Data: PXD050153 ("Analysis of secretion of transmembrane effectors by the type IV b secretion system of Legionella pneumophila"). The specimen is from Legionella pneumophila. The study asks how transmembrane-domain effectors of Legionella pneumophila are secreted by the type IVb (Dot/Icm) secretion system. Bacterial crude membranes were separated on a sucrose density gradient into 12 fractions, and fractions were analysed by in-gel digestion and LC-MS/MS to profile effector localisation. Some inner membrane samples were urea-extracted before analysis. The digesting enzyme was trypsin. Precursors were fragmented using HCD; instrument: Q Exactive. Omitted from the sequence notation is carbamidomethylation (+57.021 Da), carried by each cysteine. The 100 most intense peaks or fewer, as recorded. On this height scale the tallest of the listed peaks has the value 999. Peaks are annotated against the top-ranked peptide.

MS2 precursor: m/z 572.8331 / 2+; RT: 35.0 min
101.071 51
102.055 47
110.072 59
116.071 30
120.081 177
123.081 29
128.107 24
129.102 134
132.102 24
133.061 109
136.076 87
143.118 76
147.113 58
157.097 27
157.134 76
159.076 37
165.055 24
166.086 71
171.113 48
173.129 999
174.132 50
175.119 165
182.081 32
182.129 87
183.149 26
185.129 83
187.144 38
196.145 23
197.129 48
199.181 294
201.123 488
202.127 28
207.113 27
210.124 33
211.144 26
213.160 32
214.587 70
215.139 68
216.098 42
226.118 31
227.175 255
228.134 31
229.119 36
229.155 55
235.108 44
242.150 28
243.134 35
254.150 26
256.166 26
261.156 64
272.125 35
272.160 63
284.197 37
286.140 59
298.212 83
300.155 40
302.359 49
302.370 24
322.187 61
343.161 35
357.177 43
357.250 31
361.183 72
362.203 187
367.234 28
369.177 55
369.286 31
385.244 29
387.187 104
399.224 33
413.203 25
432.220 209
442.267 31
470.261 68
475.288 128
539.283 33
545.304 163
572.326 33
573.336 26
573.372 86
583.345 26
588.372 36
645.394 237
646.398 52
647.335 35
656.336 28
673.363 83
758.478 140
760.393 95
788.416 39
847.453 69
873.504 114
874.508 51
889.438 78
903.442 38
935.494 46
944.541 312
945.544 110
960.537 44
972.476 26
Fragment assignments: 147.113 (y(1)), 261.156 (y(2)), 362.203 (y(3)), 475.288 (y(4)), 588.372 (y(5)), 645.394 (y(6)), 758.478 (y(7)), 873.504 (y(8)), 944.541 (y(9)), 201.123 (b(2)), 272.160 (b(3)), 387.187 (b(4)), 129.102 (y(1)-H2O), 254.150 (b(3)-H2O), 369.177 (b(4)-H2O), 539.283 (b(6)-H2O), 173.129 (a(2)), 284.197 (int LGI), 286.140 (int DLG), 300.155 (int LAD), 357.177 (int ADLG), 385.244 (int GIIT), 399.224 (int DLGI), 442.267 (int IITN), 174.132 (a(2) isotope), 202.127 (b(2) isotope), 646.398 (y(6) isotope), 874.508 (y(8) isotope), 945.544 (y(9) isotope)
Peptide: SLADLGIITNK - 0.99
Mods: none
Monoisotopic mass: 1143.6499 Da
Precursor error: +1.5 ppm
Matched intensity: 47%
Bonds covered: 9 of 10
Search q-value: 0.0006
Residues the ladder does not order: S1-L2